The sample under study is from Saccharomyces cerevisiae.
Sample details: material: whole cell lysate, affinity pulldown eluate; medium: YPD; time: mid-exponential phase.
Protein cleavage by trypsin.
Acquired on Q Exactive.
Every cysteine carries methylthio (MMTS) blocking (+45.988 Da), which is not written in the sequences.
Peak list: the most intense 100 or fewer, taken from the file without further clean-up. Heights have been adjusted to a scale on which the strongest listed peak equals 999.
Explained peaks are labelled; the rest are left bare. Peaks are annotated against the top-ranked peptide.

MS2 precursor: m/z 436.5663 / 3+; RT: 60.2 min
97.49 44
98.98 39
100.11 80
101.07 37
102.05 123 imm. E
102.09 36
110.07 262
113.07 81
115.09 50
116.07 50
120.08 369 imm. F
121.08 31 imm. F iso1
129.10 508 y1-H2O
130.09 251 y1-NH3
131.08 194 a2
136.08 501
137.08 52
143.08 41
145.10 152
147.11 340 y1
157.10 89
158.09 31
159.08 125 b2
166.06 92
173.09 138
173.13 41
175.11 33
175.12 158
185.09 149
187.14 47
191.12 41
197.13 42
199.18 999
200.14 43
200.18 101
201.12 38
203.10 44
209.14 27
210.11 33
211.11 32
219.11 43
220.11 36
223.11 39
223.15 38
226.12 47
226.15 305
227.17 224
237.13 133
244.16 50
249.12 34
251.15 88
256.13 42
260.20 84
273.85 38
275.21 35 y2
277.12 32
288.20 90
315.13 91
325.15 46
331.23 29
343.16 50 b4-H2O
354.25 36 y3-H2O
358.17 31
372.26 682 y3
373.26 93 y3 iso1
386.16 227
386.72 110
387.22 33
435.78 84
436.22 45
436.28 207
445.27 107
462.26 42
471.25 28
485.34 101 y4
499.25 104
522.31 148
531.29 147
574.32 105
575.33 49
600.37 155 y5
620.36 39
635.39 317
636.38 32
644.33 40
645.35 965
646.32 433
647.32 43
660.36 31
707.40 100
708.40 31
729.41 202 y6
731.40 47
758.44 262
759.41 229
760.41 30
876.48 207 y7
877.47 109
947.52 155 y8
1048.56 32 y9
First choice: ASTTAFEDIPKK
Conf.: confident
Runners-up: none found
Molecular formula: C58H94N14O20 | Calculated monoisotopic mass: 1306.6769 Da | Error: +0.1 ppm | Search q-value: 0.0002 | Organism: Saccharomyces cerevisiae | Measured neutral mass: 1306.677 Da | Stretches of unproven order: A1-S2